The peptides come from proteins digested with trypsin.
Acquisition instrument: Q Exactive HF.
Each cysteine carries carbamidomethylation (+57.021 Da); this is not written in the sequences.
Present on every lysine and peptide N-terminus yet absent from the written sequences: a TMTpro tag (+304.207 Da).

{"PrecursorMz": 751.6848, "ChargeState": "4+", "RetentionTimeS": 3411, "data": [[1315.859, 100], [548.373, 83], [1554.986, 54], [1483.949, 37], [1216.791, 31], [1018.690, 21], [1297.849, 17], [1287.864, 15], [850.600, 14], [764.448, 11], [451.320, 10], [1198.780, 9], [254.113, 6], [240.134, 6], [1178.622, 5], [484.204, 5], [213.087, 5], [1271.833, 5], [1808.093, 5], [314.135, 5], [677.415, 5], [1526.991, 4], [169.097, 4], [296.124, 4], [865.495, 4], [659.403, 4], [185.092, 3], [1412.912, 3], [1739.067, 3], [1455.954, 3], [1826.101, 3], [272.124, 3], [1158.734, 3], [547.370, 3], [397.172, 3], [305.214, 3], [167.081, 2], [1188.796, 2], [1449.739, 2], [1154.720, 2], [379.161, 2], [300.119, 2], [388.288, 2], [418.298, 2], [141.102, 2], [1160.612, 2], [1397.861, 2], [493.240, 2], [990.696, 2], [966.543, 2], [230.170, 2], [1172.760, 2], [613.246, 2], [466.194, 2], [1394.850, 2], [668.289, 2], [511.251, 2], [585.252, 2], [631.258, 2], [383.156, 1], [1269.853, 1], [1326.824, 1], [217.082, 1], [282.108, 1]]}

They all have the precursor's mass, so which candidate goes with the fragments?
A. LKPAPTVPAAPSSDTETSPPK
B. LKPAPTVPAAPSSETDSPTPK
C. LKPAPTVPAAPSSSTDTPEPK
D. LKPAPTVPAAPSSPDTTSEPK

D fits best. For the b and y ions, the match counts are 14 for A, 14 for B, 15 for C and 18 for D.

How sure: 99%
Ion assignments: int. PA-CO at 141.102, int. PS-H2O at 167.081, int. PA at 169.097, int. PS at 185.092, int. PD at 213.087, int. DT at 217.082, int. PAA at 240.134, int. PSS-H2O at 254.113, int. PSS at 272.124, int. SPD-H2O at 282.108, int. PDT-H2O at 296.124, int. SPD at 300.119, tag ion at 305.214, int. PDT at 314.135, b1 at 418.298, y1 at 451.320, int. PSSPD at 484.204, int. PAAPSS at 511.251, y2 at 548.373, int. PSSPDT at 585.252, int. PDTTSE at 631.258, y3-H2O at 659.403, y3 at 677.415, y4 at 764.448, b2 at 850.600, y5 at 865.495, y6 at 966.543, a4 at 990.696, b4 at 1018.690, y8-H2O at 1160.612, y8 at 1178.622, a6 at 1188.796, b6-H2O at 1198.780, b6 at 1216.791, a7 at 1287.864, b7-H2O at 1297.849, b7 at 1315.859, b8 at 1412.912, y11 at 1449.739, a9 at 1455.954, b9 at 1483.949, a10 at 1526.991, b10 at 1554.986, b12 at 1739.067, b13-H2O at 1808.093, b13 at 1826.101